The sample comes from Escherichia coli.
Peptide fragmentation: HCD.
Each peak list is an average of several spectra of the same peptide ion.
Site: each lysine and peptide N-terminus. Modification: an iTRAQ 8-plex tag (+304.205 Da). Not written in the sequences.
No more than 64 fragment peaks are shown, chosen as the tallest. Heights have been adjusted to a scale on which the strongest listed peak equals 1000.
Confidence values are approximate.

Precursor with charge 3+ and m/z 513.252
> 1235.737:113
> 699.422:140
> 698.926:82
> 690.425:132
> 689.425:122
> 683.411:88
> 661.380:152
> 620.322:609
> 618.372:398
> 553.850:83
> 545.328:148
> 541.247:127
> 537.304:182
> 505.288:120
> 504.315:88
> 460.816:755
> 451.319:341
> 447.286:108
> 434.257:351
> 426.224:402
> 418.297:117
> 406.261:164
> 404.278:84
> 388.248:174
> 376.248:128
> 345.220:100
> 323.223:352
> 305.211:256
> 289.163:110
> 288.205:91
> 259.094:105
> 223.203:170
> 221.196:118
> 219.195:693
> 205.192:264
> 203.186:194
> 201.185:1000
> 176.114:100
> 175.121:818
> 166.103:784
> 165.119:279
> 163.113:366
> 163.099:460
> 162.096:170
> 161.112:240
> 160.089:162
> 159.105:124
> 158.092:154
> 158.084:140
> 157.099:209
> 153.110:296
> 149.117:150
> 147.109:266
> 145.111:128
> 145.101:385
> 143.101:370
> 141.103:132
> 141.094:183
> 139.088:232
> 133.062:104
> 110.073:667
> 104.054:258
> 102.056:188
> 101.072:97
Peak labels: {"104.054": "immonium M", "110.073": "immonium H", "158.092": "y1-NH3", "175.121": "y1", "289.163": "y3", "305.211": "whole tag", "406.261": "b1", "426.224": "y4", "537.304": "b2", "541.247": "y5"}
Sequence: TMLDTMN[+0.9840]HGGR, 0.99
Modified residues: deamidation on N7
Theoretical neutral mass: 1536.7332 Da
Cleavages seen: 6 of 10